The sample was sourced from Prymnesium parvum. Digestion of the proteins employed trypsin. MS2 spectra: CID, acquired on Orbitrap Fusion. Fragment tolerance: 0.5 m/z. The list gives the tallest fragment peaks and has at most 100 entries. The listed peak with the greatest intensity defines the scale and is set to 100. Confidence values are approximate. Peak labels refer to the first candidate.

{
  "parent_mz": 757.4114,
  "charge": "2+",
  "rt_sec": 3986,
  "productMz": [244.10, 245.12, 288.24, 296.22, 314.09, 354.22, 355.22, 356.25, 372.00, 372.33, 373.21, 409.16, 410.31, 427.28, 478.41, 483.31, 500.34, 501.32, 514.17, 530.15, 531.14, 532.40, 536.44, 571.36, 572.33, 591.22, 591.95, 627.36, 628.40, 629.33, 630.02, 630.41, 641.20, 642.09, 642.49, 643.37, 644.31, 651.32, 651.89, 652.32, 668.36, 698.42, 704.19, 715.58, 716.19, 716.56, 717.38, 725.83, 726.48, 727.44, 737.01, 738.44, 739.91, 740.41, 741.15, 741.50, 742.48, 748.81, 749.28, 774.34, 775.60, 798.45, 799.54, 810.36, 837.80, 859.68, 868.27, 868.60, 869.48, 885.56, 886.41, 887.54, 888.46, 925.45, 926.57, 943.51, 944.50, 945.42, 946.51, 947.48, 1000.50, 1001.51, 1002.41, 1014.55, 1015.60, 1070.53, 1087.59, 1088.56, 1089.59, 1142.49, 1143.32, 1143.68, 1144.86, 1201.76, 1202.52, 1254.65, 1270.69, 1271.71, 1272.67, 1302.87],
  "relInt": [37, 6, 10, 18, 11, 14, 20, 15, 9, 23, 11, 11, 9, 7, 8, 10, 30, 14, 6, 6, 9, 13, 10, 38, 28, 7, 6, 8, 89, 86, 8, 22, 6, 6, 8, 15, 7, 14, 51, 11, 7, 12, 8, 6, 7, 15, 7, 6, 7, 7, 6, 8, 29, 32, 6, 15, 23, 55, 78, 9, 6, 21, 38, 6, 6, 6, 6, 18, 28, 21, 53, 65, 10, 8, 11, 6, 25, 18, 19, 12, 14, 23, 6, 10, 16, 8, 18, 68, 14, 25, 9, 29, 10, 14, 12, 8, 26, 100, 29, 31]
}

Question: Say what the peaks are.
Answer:
m/z 244.10: y2 +PK
m/z 372.33: y3 +Q
m/z 500.34: y4 +Q
m/z 571.36: y5 +A
m/z 628.40: y6 +G
m/z 798.45: y8 +GL
m/z 885.56: y9 +S
m/z 1000.50: y10 +D
m/z 1087.59: y11 +S
m/z 651.32: y13²⁺ +TL
m/z 314.09: b3 +IVT
m/z 427.28: b4 +L
m/z 514.17: b5 +S
m/z 716.56: b7 +DS
m/z 886.41: b9 +GL
m/z 943.51: b10 +G
m/z 1014.55: b11 +A
m/z 1142.49: b12 +Q
m/z 1270.69: b13 +Q
m/z 354.22: y3-H2O
m/z 355.22: y3-NH3
m/z 483.31: y4-NH3
m/z 1070.53: y11-NH3
m/z 296.22: b3-H2O
m/z 409.16: b4-H2O
m/z 698.42: b7-H2O
m/z 925.45: b10-H2O
m/z 868.60: b9-H2O or y9-NH3
m/z 748.81: precursor-H2O²⁺
m/z 749.28: precursor-NH3²⁺
m/z 501.32: y4 isotope
m/z 717.38: b7 isotope
m/z 1143.32: b12 isotope

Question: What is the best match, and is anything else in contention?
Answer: IVTLSDSGLGAQQPK (prob. 0.99)